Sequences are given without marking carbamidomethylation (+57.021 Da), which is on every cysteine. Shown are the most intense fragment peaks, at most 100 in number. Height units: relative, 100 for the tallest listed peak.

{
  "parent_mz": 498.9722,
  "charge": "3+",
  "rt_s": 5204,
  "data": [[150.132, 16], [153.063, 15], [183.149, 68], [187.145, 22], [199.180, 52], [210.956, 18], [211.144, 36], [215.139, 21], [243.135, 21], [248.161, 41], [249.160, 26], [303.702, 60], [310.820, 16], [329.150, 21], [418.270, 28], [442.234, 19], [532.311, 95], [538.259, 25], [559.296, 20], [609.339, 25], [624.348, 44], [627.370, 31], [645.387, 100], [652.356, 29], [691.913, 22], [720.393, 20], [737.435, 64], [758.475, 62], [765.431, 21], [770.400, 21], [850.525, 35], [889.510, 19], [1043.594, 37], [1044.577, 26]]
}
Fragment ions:
248.161	y2 +TK
418.270	y4 +GL
532.311	y5 +N
645.387	y6 +L
758.475	y7 +L
889.510	y8 +M
1043.594	y10 +GP
627.370	y12^2 +PL
303.702	b6^2
737.435	b7 +M
850.525	b8 +L
183.149	internal PL-28
187.145	internal LT-28
211.144	internal PL
215.139	internal LT
Candidate: IKPLGPMLLNGLTK
Reliability: secure, 99%
Chemical formula: C69H123N17O17S
Error: -3.7 ppm
Matched intensity: 61%
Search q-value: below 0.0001
Protein match: Proteasome adapter and scaffold protein ECM29 (Ecpas, A0A9J7JAL6)
Location: 391-404
Organism: Cricetulus griseus
Precursor neutral mass: 1493.895 Da
Residues whose order the peaks leave open: I1-K2, P3-L4, G5-P6, G11-L12, T13-K14

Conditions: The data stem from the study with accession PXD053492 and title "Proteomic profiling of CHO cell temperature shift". Taxon: Cricetulus griseus. Conditions of this sample: strain: CHO-K1 (monoclonal antibody producing); material: cells; medium: SFM-II; treatment: temperature shift to 31 °C. Digest: trypsin. Instrument: Orbitrap Eclipse, HCD.